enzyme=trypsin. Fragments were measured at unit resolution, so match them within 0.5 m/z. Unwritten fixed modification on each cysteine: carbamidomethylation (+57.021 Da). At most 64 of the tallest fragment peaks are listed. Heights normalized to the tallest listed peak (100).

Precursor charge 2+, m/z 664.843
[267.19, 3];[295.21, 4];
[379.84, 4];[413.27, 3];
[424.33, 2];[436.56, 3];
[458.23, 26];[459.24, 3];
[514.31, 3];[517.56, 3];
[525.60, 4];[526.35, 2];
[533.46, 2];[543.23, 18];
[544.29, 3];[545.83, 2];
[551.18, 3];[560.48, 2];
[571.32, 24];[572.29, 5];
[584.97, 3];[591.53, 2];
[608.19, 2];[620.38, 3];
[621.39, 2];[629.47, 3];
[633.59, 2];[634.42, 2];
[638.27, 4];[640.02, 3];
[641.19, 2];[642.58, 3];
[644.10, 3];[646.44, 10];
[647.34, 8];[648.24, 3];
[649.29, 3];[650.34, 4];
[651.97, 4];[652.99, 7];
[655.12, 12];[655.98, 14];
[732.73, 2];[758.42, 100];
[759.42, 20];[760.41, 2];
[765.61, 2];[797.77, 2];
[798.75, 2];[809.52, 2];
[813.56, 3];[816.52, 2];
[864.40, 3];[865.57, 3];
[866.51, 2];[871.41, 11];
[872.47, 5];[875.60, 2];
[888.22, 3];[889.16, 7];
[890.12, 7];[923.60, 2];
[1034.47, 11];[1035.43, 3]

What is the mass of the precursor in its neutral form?
(m/z − 1.00728) × 2 = 1327.671 Da.

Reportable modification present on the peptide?
No reportable modification.

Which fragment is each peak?
y5 514.31, y7 +PF 758.42, y8 +I 871.41, y9 +Y 1034.47, b2 +FF 295.21, b3 +Y 458.23, b4 +I 571.32, b7 +PFG 872.47, b5-H2O 650.34, a2 267.19, a4 543.23, prec-H2O++ 655.98, b3 isotope 459.24, b4 isotope 572.29, y7 isotope 759.42, y9 isotope 1035.43

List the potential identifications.
1. FFYIPFGQGPR	near certain

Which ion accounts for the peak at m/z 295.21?
That's b2 at m/z 295.21, in other words the first 2 residues (FF), charge 1+.

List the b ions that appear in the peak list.
b2, b3, b4 and b7.